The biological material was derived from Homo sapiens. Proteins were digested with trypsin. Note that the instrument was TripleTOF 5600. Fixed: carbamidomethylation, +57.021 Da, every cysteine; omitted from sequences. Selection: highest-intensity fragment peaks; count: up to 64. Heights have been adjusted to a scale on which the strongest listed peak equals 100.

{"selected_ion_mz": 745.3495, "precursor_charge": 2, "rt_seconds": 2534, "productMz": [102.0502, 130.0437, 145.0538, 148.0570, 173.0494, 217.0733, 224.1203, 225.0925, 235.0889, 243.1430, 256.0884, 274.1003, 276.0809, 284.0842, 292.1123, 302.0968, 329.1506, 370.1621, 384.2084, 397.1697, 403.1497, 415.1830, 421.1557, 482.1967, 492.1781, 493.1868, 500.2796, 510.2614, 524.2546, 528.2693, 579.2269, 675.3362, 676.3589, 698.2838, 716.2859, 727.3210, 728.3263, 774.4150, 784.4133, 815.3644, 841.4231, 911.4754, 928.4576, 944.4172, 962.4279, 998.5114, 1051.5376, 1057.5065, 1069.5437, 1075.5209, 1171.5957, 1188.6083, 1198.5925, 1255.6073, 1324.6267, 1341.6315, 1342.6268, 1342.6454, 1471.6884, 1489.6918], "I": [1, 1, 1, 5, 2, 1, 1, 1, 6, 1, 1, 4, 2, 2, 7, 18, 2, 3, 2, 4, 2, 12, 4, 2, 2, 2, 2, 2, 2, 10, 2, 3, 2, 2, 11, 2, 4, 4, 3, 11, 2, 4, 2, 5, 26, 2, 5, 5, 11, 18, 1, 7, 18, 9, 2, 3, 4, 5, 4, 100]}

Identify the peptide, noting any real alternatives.
DGELLFVHSAEGSE [99%]

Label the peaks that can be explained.
y2+ 235.0889; y3+ 292.1123; y4+ 421.1557; y6+ 579.2269; y7+ 716.2859; y8+ 815.3644; y9+ 962.4279; y10+ 1075.5209; y11+ 1188.6083; b3+ 302.0968; b4+ 415.1830; b5+ 528.2693; b6+ 675.3362; b7+ 774.4150; b8+ 911.4754; b9+ 998.5114; b10+ 1069.5437; b11+ 1198.5925; b12+ 1255.6073; b13+ 1342.6268; y4-H2O+ 403.1497; y7-H2O+ 698.2838; y9-H2O+ 944.4172; y10-H2O+ 1057.5065; b3-H2O+ 284.0842; b4-H2O+ 397.1697; b5-H2O+ 510.2614; b10-H2O+ 1051.5376; b13-H2O+ 1324.6267; a3+ 274.1003; parent+ 1489.6918; internal FVH 384.2084

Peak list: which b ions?
b3, b4, b5, b6, b7, b8, b9, b10, b11, b12 and b13.

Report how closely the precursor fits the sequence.
Compared with the calculated m/z (745.3439), the error amounts to +7.5 ppm.

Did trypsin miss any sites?
No.

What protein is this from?
Calpain-2 catalytic subunit (CAPN2, P17655), residues 162 to 175.